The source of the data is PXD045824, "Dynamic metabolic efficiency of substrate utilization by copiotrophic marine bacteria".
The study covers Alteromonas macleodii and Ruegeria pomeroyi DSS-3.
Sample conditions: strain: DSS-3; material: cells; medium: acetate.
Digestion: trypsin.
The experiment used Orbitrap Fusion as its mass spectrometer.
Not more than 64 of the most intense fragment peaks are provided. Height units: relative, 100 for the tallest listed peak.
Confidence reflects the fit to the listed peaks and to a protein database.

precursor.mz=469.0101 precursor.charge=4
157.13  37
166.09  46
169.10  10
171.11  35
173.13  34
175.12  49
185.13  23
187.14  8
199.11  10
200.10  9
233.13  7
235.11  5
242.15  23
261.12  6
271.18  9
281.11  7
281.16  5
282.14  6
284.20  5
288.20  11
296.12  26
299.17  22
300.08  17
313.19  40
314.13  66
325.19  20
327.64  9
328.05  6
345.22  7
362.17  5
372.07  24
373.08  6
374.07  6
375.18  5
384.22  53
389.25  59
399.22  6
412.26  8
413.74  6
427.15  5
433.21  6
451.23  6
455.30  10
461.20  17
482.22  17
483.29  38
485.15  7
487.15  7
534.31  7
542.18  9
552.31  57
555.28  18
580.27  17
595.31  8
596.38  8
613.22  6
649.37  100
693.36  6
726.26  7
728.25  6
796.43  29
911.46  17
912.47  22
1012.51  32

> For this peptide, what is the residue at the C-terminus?
Arginine, written R.

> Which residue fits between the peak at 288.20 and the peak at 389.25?
The difference is 101.05, which corresponds to threonine (T), residue mass 101.05.

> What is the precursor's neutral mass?
The neutral mass is 1872.011 Da, from (m/z − 1.00728) × 4.

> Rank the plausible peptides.
* ALQAVLPAPTDFPYTIR, 99%

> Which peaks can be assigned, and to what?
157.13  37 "a2"
166.09  46 "none"
169.10  10 "internal PA"
171.11  35 "internal AV"
173.13  34 "none"
175.12  49 "y1"
185.13  23 "b2"
187.14  8 "none"
199.11  10 "internal PT"
200.10  9 "internal QA"
233.13  7 "internal PY-28"
235.11  5 "none"
242.15  23 "internal LQ"
261.12  6 "internal PY"
271.18  9 "y2-17"
281.11  7 "none"
281.16  5 "none"
282.14  6 "none"
284.20  5 "internal AVL"
288.20  11 "y2"
296.12  26 "internal PTD-18"
299.17  22 "internal QAV"
300.08  17 "none"
313.19  40 "b3"
314.13  66 "internal PTD"
325.19  20 "y5^2"
327.64  9 "none"
328.05  6 "none"
345.22  7 "none"
362.17  5 "internal PYT"
372.07  24 "none"
373.08  6 "none"
374.07  6 "none"
375.18  5 "none"
384.22  53 "b4"
389.25  59 "y3"
399.22  6 "none"
412.26  8 "internal LQAV"
413.74  6 "none"
427.15  5 "none"
433.21  6 "none"
451.23  6 "none"
455.30  10 "a5"
461.20  17 "internal PTDF"
482.22  17 "internal PAPTD"
483.29  38 "b5"
485.15  7 "none"
487.15  7 "none"
534.31  7 "y4-18"
542.18  9 "none"
552.31  57 "y4"
555.28  18 "y9^2"
580.27  17 "none"
595.31  8 "none"
596.38  8 "b6"
613.22  6 "none"
649.37  100 "y5"
693.36  6 "none"
726.26  7 "none"
728.25  6 "none"
796.43  29 "y6"
911.46  17 "y7"
912.47  22 "none"
1012.51  32 "y8"

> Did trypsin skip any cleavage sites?
No site was missed.

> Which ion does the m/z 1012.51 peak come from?
The ion y8 accounts for m/z 1012.51: the last 8 residues (TDFPYTIR), charge 1+.

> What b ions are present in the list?
b2, b3, b4, b5 and b6.